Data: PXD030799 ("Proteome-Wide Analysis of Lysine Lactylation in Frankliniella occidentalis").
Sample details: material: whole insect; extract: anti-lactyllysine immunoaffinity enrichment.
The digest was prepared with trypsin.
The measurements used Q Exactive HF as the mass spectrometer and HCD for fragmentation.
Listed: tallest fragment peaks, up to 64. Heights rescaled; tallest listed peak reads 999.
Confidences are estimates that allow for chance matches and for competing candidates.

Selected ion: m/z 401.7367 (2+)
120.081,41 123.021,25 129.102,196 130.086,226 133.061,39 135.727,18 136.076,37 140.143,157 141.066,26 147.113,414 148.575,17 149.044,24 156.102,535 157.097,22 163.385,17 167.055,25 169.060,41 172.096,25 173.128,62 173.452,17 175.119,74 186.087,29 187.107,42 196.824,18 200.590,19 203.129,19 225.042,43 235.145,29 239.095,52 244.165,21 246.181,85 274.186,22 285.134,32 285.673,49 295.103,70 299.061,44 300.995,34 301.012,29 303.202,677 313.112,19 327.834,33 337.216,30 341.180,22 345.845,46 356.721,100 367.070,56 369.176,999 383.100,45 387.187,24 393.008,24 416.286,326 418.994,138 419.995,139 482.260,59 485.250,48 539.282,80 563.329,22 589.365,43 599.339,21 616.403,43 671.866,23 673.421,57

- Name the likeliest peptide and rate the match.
  EGK(+72.02)LGVK
Match probability: 0.90

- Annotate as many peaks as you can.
    129.102 y1-18
  130.086 y1-17
  147.113 y1
  157.097 internal-GV
  169.060 b2-18
  246.181 y2
  303.202 y3
  337.216 y6^2+
  369.176 b3-18
  387.187 b3
  416.286 y4
  482.260 b4-18
  539.282 b5-18
  616.403 y5
  673.421 y6

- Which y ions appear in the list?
  y1, y2, y3, y4, y5 and y6.